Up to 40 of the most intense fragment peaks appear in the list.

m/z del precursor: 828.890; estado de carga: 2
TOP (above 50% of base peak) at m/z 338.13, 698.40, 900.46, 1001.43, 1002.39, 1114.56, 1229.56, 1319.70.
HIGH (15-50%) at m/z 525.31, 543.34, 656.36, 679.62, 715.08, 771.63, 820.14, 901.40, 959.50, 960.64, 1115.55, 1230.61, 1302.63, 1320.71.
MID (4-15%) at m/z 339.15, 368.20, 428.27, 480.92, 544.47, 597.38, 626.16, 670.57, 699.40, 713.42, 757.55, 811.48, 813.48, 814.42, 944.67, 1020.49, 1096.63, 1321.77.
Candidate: DLAKDITSDTSGDYR, 0.99
Mods: none
Elemental formula: C68H109N19O29
Calculated mass: 1655.7639 Da
Explained intensity: 91%
Order taken from the database: S11-D13, Y14-R15
Peak labels: y2 = 338.13; b4 = 428.27; b5-H2O = 525.31; b5 = 543.34; b5+i = 544.47; y5 = 597.38; b6 = 656.36; y12-H2O^2 = 670.57; y12^2 = 679.62; y6 = 698.40; y6+i = 699.40; y13^2 = 715.08; b7 = 757.55; y14^2 = 771.63; y7 = 813.48; precursor-H2O^2 = 820.14; y8 = 900.46; y8+i = 901.40; b9 = 959.50; b9+i = 960.64; y9 = 1001.43; y9+i = 1002.39; y10 = 1114.56; y10+i = 1115.55; y11 = 1229.56; y11+i = 1230.61; b13-NH3 = 1302.63; b13 = 1319.70; b13+i = 1320.71

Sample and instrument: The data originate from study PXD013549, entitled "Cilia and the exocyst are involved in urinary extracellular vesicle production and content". Taxon: Canis lupus familiaris. The sample: strain: MDCK; material: extracellular vesicles from conditioned medium; medium: MEM with 5% exosome-depleted FBS; extract: ultracentrifugation pellet, tryptic digest. Digested with trypsin. Data were collected on LTQ Orbitrap Elite. Fragment tolerance: 0.5 m/z.